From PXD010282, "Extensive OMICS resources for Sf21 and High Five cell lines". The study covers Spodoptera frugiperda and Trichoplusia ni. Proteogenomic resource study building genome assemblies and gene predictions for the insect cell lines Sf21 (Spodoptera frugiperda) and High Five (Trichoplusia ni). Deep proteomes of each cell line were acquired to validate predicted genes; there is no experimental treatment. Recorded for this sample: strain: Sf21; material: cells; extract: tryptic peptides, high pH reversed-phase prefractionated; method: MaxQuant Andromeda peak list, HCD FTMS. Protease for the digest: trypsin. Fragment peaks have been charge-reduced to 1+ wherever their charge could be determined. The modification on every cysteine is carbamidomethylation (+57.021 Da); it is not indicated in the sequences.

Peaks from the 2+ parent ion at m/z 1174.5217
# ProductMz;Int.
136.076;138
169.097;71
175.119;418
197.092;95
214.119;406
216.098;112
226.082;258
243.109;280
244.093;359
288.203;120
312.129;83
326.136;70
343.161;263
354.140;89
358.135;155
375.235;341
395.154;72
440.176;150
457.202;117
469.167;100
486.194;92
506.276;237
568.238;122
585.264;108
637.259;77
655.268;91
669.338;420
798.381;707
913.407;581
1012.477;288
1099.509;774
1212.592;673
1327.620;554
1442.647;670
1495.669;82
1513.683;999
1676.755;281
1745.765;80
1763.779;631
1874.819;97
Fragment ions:
y1 +R: 175.119
y2 +I: 288.203
y3 +S: 375.235
y4 +M: 506.276
y5 +Y: 669.338
y6 +E: 798.381
y7 +D: 913.407
y8 +V: 1012.477
y9 +S: 1099.509
y10 +L: 1212.592
y11 +D: 1327.620
y12 +D: 1442.647
y13 +A: 1513.683
y14 +Y: 1676.755
y15 +S: 1763.779
b2 +VN: 214.119
b3 +E: 343.161
b4 +N: 457.202
b5 +Q: 585.264
y13-H2O: 1495.669
y15-H2O: 1745.765
y16-NH3: 1874.819
b2-NH3: 197.092
b3-NH3: 326.136
b4-NH3: 440.176
b5-NH3: 568.238
b6-NH3: 655.268
internal QS: 216.098
internal NE-H2O: 226.082
internal NQ: 243.109
internal NE: 244.093
internal NEN: 358.135
internal NENQ: 486.194
Imm-Y: 136.076
Candidate: VNENQSYADDLSVDEYMSIR, probability 99%
Mods: none
Formula: C98H150N26O39S
Precursor error: +0.6 ppm
Backbone bonds with an ion: 18 of 19
Measured neutral mass: 2347.029 Da